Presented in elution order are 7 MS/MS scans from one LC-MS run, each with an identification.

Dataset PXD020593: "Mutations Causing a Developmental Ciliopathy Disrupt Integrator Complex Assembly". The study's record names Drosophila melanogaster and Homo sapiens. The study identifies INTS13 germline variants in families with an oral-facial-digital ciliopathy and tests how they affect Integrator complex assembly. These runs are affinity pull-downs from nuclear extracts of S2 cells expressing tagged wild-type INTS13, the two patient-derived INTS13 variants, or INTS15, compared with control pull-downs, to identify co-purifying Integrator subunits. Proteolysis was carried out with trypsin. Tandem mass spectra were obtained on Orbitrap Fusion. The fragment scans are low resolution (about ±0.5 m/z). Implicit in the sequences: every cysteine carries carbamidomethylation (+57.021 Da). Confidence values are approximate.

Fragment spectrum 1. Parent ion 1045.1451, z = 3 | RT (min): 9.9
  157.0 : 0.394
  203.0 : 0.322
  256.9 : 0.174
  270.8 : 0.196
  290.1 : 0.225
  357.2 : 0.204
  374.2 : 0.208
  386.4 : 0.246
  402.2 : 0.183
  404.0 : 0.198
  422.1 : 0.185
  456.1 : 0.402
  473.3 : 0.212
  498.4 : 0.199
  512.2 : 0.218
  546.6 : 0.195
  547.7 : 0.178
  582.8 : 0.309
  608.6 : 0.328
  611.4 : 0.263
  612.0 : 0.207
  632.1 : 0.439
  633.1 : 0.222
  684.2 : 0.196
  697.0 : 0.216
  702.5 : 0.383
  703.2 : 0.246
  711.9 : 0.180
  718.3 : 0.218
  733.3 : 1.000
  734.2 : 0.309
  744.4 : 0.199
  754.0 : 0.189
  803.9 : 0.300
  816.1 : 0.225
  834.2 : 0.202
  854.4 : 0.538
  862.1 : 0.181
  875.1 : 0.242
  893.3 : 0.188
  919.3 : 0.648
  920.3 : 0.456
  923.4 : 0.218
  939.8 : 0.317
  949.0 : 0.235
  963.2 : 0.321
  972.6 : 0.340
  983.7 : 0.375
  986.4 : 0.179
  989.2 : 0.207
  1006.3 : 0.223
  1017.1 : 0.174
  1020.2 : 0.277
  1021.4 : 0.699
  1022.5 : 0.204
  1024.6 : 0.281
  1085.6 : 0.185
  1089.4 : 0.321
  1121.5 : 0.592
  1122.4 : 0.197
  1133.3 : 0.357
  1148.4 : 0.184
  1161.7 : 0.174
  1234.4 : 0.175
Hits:
* VSNTASTTSHM(+15.99)TTTNSSNSSTTSVTTQQQK 90%
Assignments: y5 (632.1), y6 +T (733.3), y8 +SV (919.3), y10 +TT (1121.5), b10 (986.4), b11 +M(+15.99) (1133.3), b12 +T (1234.4), b19++ (963.2), b5-NH3 (456.1), y5 isotope (633.1), y6 isotope (734.2), y8 isotope (920.3), y10 isotope (1122.4)

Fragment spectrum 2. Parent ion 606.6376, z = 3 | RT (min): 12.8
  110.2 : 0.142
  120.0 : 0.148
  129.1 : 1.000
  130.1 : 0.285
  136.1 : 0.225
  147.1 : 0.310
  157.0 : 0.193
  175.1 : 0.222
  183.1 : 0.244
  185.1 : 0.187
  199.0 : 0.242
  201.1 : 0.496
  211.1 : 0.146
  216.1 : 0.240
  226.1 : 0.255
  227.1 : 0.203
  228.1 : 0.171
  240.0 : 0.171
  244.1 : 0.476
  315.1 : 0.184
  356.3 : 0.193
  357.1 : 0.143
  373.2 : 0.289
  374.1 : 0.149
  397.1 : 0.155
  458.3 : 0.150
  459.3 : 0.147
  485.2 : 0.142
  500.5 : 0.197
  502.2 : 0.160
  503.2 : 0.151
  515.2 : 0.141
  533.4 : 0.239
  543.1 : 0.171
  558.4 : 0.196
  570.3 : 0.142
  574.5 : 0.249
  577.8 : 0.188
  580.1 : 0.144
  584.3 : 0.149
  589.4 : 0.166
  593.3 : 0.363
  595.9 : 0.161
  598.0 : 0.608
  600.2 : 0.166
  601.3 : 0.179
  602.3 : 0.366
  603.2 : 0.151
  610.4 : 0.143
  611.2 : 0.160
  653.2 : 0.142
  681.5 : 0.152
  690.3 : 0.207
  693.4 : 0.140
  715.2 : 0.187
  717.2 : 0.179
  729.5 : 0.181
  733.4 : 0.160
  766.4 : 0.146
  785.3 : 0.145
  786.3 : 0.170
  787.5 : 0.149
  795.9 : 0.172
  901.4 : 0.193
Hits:
* NEAAASAGSSADAAAANIKK 99%
Assignments: y1 +K (147.1), y8 (786.3), y9 +D (901.4), y13++ (602.3), y15++ +SA (681.5), b2 +NE (244.1), b3 +A (315.1), y1-H2O (129.1), y13-H2O++ (593.3), b2-H2O (226.1), a2 (216.1), y4 or y17+++ (502.2)

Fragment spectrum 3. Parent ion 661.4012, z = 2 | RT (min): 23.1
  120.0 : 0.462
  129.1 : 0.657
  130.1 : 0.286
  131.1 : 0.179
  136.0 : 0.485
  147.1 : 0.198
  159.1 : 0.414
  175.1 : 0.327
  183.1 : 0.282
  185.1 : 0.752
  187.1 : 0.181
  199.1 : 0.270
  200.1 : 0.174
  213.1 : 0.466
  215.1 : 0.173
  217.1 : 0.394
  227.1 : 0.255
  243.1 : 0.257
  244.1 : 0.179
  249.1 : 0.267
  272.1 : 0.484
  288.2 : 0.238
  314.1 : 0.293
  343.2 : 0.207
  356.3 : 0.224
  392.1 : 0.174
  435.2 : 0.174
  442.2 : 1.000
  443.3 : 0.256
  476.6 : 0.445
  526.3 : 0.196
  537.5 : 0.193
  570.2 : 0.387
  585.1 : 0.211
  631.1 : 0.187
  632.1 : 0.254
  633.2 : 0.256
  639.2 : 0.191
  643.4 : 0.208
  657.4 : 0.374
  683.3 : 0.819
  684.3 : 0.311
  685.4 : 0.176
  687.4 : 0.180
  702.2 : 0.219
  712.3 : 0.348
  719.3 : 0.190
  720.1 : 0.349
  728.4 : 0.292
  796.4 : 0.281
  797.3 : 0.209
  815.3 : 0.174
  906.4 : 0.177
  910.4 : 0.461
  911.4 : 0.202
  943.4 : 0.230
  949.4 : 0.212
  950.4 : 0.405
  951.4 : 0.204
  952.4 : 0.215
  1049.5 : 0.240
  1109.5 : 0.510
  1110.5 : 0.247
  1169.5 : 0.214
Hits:
* IVAQNILQPGLR 99%
Assignments: y1 +R (175.1), y2 +L (288.2), y4 +PG (442.2), y5 +Q (570.2), y6 +L (683.3), y7 +I (796.4), y8 +N (910.4), y10 +AQ (1109.5), b2 +IV (213.1), b5 +AQN (526.3), b6 +I (639.2), a2 (185.1), y4 isotope (443.3), y6 isotope (684.3), y8 isotope (911.4), y10 isotope (1110.5)

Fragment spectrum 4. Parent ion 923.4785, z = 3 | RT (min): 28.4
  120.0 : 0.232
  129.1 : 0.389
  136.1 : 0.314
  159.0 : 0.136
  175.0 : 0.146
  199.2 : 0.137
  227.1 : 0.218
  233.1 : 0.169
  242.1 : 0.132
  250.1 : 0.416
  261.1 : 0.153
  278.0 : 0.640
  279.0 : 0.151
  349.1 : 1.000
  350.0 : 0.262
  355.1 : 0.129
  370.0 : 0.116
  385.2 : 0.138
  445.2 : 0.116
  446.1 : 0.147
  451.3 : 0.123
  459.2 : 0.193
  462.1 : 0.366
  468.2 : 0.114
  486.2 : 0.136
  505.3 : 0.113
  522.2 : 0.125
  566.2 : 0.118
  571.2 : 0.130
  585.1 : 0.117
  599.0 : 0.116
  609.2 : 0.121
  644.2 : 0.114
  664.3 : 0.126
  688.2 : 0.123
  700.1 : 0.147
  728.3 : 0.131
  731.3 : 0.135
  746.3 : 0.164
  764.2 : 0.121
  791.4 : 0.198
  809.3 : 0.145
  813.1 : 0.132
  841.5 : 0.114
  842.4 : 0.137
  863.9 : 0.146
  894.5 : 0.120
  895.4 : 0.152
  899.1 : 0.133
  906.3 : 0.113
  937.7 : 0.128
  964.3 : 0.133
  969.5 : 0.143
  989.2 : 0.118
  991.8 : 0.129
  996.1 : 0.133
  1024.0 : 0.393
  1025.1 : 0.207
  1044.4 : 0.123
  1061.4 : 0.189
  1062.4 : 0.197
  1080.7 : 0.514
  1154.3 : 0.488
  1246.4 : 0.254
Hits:
* NYALFIGDTVLVGEQSPASVM(+15.99)TPSKK 90%
Assignments: y4 (459.2), y10 (1061.4), y19+++ (664.3), y20++ +G (1024.0), y21++ +I (1080.7), y22++ +F (1154.3), y24++ +AL (1246.4), b2 +NY (278.0), b3 +A (349.1), b4 +L (462.1), b5 +F (609.2), y1-H2O (129.1), b4-NH3 (445.2), a2 (250.1), F immonium (120.0), Y immonium (136.1), b3 isotope (350.0)

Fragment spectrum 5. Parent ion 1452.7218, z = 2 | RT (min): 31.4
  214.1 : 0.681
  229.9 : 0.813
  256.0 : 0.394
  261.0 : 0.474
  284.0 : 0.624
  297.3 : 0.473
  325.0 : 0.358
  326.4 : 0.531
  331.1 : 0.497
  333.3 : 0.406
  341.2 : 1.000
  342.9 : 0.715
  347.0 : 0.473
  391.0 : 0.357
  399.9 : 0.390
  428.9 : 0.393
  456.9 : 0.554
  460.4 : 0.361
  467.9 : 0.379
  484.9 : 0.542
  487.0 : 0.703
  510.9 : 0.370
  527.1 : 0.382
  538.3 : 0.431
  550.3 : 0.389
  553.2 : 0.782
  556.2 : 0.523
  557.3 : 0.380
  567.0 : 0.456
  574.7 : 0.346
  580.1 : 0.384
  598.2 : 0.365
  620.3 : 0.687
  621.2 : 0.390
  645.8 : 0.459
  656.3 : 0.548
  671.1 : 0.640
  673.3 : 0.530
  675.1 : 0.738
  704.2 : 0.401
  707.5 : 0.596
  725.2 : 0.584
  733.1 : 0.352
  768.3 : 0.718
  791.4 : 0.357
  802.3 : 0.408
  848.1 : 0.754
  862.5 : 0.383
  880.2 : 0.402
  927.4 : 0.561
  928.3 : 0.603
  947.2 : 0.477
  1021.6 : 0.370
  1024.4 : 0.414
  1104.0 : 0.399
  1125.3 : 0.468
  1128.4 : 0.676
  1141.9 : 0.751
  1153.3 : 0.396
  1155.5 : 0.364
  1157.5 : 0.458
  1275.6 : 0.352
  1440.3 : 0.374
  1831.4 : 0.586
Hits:
* SSSAASTPTATLAGLATTPTAVVDLNDDEK 90%
Assignments: y3 +DEK (391.0), y5 +ND (620.3), y8 +VDL (947.2), y17++ (880.2), b4 (333.3)

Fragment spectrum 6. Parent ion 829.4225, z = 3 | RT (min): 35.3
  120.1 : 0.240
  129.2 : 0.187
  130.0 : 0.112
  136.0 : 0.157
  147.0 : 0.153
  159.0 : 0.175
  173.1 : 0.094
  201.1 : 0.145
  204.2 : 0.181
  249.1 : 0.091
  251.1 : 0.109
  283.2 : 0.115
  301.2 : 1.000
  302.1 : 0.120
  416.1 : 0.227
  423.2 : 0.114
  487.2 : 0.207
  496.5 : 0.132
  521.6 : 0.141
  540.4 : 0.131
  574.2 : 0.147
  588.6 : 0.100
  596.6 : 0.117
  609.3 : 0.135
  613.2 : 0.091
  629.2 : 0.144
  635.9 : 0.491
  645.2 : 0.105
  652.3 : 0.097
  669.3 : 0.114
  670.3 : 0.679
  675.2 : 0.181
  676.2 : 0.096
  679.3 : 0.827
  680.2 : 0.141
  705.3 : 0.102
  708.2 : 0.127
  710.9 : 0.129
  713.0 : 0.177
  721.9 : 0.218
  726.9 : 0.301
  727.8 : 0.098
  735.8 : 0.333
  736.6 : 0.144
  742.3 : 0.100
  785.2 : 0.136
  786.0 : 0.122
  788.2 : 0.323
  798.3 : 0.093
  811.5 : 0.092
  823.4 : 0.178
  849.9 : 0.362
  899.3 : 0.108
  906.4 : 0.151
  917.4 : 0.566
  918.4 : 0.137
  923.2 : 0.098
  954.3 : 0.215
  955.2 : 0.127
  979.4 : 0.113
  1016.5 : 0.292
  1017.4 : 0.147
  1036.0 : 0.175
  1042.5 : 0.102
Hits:
* DYHLLREDLDSLVELTSWPGK 99%
Assignments: y1 +K (147.0), y2 +G (204.2), y3 +P (301.2), y4 +W (487.2), y5 +S (574.2), y6 +T (675.2), y7 +L (788.2), y8 +E (917.4), y9 +V (1016.5), y11++ +SL (609.3), y16++ (923.2), y17++ +L (979.4), y18++ +L (1036.0), b3 +DYH (416.1), b6 +LLR (798.3), b8 +ED (1042.5), b8++ (521.6), b10++ +LD (635.9), b11++ +S (679.3), b12++ +L (735.8), b14++ +VE (849.9), b15++ +L (906.4), b11-H2O++ (670.3), b12-H2O++ (726.9), a2 (251.1), p-H2O+++ (823.4), Y immonium (136.0), W immonium (159.0), y6 isotope (676.2), y8 isotope (918.4), y9 isotope (1017.4)

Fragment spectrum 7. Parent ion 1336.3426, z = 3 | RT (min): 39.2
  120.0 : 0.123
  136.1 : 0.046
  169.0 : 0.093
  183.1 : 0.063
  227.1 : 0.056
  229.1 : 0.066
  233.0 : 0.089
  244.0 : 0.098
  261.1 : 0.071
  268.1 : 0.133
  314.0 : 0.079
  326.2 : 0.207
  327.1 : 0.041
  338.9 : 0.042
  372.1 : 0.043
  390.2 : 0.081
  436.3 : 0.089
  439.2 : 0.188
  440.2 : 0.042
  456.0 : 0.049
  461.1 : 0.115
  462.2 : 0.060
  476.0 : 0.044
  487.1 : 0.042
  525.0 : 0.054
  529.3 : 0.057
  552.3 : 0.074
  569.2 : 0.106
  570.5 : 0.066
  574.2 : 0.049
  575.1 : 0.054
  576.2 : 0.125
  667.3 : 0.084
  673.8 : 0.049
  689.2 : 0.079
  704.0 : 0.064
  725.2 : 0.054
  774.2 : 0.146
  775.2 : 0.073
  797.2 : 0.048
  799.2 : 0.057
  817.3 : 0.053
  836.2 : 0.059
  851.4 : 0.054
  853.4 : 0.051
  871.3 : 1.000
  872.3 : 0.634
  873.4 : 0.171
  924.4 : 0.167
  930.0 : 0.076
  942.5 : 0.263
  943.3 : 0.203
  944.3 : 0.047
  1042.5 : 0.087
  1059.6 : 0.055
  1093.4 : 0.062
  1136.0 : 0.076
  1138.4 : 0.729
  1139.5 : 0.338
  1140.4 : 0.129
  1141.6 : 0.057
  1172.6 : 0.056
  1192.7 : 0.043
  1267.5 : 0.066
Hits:
* FIEAIDQIESALRGEDSAPIDLLDGAEPVAPPTTGDGVK 90%
Assignments: y6 (576.2), y8 +PT (774.2), y9 +P (871.3), y9++ (436.3), y10 +A (942.5), y12 +PV (1138.4), y13 +E (1267.5), b2 +FI (261.1), b3 +E (390.2), b4 +A (461.1), b5 +I (574.2), b6 +D (689.2), b7 +Q (817.3), b9 +IE (1059.6), b21++ (1136.0), b22++ +L (1192.7), y9-H2O (853.4), y10-H2O (924.4), b3-H2O (372.1), b7-H2O (799.2), b9-NH3 (1042.5), a2 (233.0), F immonium (120.0), y8 isotope (775.2), y9 isotope (872.3), y10 isotope (943.3), y12 isotope (1139.5)